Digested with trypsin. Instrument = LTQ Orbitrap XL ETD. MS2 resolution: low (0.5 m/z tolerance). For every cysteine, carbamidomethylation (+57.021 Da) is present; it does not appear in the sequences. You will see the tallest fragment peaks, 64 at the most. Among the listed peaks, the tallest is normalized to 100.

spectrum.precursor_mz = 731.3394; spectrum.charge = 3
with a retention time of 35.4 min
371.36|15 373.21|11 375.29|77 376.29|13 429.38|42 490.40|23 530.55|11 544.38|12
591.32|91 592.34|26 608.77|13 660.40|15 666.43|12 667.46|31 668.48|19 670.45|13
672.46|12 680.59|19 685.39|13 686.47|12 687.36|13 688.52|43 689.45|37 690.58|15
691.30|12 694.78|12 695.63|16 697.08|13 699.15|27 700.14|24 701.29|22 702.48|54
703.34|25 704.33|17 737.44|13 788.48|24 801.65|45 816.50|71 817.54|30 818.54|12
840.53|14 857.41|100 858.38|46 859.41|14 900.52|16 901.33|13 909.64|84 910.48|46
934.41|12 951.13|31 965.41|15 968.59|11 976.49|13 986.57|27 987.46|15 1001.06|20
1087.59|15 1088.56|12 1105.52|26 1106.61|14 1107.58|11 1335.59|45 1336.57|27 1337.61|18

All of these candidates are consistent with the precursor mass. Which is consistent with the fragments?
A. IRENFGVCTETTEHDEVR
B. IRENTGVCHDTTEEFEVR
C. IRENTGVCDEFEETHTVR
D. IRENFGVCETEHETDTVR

Answer: D, IRENFGVCETEHETDTVR. The matched b and y ions number 7 for A, 3 for B, 4 for C and 19 for D.

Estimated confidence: 99%
Assigned peaks: 375.29 (y(3) +TVR), 490.40 (y(4) +D), 591.32 (y(5) +T), 857.41 (y(7) +HE), 429.38 (y(7) 2+), 986.57 (y(8) +E), 1087.59 (y(9) +T), 608.77 (y(10) 2+ +E), 840.53 (y(14) 2+), 660.40 (b(5)), 816.50 (b(7) +GV), 976.49 (b(8) +C), 1105.52 (b(9) +E), 1335.59 (b(11) +TE), 801.65 (b(13) 2+ +HE), 909.64 (b(15) 2+ +TD), 900.52 (b(15)-H2O 2+), 951.13 (b(16)-H2O 2+), 371.36 (a(3)), 788.48 (a(7)), 544.38 (y(9) 2+ or b(9)-H2O 2+), 376.29 (y(3) 13C), 592.34 (y(5) 13C), 817.54 (b(7) 13C), 858.38 (y(7) 13C), 987.46 (y(8) 13C), 1088.56 (y(9) 13C), 1106.61 (b(9) 13C), 1336.57 (b(11) 13C)